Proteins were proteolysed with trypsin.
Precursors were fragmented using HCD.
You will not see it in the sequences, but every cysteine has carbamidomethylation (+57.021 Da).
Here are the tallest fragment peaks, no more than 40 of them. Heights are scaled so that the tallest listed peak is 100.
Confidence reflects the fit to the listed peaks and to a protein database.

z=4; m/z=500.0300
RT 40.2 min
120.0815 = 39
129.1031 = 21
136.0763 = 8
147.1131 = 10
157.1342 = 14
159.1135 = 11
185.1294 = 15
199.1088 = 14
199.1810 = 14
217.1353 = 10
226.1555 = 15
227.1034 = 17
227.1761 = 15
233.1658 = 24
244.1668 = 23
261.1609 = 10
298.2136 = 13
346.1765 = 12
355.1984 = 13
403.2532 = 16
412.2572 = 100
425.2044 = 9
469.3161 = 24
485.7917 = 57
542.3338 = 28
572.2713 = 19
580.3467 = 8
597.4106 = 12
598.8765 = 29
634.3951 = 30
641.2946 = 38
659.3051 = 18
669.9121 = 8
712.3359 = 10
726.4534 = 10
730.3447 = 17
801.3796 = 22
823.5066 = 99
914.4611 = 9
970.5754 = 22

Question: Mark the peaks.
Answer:
147.1131: y1 +K
244.1668: y2 +P
469.3161: y4 +PK
597.4106: y5 +K
726.4534: y6 +E
823.5066: y7 +P
412.2572: y7++
970.5754: y8 +F
485.7917: y8++
542.3338: y9++ +L
598.8765: y10++ +L
634.3951: y11++ +A
669.9121: y12++ +A
346.1765: b3 +FPT
572.2713: b5 +PE
659.3051: b6 +S
730.3447: b7 +A
801.3796: b8 +A
914.4611: b9 +L
129.1031: y1-H2O
226.1555: y2-H2O
403.2532: y7-H2O++
641.2946: b6-H2O
712.3359: b7-H2O
217.1353: a2
157.1342: internal-AL-CO
185.1294: internal-AL
199.1088: internal-PT
199.1810: internal-LL-CO
227.1034: internal-PE
227.1761: internal-LL
233.1658: internal-LF-CO
261.1609: internal-LF
298.2136: internal-ALL
355.1984: internal-PEK
425.2044: internal-PTPE
580.3467: internal-PEKPK
120.0815: imm F

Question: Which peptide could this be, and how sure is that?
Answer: FPTPESAALLFPEKPKPK (high)

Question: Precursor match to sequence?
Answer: The deviation from the calculated m/z of 500.0331 is -6.2 ppm.

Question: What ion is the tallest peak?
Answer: For m/z 412.2572, the assignment is y7++: the last 7 residues (PEKPKPK), charge 2+.

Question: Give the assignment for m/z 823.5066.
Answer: The peak at m/z 823.5066 is assigned to y7, which represents the last 7 residues (PEKPKPK), charge 1+.

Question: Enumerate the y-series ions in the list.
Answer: y1, y2, y4, y5, y6, y7, y8, y9, y10, y11 and y12.